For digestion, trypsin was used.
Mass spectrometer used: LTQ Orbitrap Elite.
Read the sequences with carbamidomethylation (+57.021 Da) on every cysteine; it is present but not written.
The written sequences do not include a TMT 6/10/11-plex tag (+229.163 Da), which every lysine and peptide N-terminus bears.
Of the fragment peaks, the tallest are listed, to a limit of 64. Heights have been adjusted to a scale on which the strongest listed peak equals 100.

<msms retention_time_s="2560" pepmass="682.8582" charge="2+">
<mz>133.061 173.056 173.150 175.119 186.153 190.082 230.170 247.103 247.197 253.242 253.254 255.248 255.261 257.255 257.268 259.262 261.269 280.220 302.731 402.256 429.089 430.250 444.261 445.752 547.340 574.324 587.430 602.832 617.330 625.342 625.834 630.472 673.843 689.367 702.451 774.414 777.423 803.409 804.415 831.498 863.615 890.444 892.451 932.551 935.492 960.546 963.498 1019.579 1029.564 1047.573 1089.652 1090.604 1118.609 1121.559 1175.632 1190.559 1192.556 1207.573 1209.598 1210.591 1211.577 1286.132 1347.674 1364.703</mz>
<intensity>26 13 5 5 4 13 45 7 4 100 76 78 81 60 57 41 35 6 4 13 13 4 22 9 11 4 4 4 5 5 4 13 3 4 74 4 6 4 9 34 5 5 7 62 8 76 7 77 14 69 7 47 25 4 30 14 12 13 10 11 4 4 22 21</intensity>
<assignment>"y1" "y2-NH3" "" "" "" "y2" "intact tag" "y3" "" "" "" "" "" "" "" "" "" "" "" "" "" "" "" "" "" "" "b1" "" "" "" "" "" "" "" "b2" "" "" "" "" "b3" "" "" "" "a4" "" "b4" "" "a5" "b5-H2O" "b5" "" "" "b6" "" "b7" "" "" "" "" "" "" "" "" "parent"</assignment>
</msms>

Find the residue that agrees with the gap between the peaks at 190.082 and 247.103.
The residue matching the gap of 57.021 is glycine (G), residue mass 57.021.

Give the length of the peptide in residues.
Its length is 9 residues.

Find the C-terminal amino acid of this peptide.
That is asparagine (N).

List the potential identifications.
KDEESAGGN [99%]